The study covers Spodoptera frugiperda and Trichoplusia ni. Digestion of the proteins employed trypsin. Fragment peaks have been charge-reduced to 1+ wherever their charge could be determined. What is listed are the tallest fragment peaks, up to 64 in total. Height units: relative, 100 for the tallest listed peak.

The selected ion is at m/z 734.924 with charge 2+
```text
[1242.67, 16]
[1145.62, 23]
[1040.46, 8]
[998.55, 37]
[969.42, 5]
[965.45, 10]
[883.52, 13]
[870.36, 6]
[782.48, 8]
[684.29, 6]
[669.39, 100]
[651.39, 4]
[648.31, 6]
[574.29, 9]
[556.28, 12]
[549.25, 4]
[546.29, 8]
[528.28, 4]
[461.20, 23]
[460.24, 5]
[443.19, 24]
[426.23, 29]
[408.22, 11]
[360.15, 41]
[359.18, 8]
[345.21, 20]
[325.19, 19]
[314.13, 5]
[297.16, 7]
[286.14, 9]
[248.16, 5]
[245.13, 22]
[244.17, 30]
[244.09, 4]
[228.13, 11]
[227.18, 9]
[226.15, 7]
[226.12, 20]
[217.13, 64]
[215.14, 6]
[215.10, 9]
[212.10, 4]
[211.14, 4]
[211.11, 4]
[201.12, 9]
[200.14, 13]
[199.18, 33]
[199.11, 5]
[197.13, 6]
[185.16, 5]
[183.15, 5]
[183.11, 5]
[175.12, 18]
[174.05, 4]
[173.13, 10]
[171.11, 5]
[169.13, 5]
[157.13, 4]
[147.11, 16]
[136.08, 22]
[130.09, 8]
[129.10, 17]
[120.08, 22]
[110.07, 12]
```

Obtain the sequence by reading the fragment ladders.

For precursor m/z 734.924 and charge 2+: neutral mass 1467.833 Da.

y series | from C-terminus | start H2O + H+ (19.018):
y1 147.11: +128.09 = K
y2 244.17: +97.06 = P
y3 345.21: +101.04 = T
y? 669.39: +324.18 = a gap (residues unknown)
y? 782.48: +113.09 = L/I
y? 883.52: +101.04 = T
y? 998.55: +115.03 = D
y? 1145.62: +147.07 = F
y? 1242.67: +97.05 = P
Delta (MH+ - last y): 226.17 = possibly L/I + L/I

These singly charged ions give only part of the sequence: [226.17 Da]PFDTL[324.18 Da]TPK. Any L could be I.

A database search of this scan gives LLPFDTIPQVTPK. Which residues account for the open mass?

226.17 = LL (calculated 226.168)
324.18 = PQV (calculated 324.180)
Its calculated mass is 1467.834 Da, and the precursor gives 1467.833.

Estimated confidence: 99%
Explained peaks: y6 669.39, PFD internal 360.15, y9 998.55, a2 199.18, y2 244.17, PQVT internal 426.23, y10 1145.62, PFDT internal 461.20, imm. F 120.08, y3 345.21, PQV internal 325.19, y1-H2O 129.10, y1 147.11, y11 1242.67, y8 883.52, PFDTI internal 574.29, b2 227.18, y7 782.48, y1-NH3 130.09, y2-H2O 226.15, y6-H2O 651.39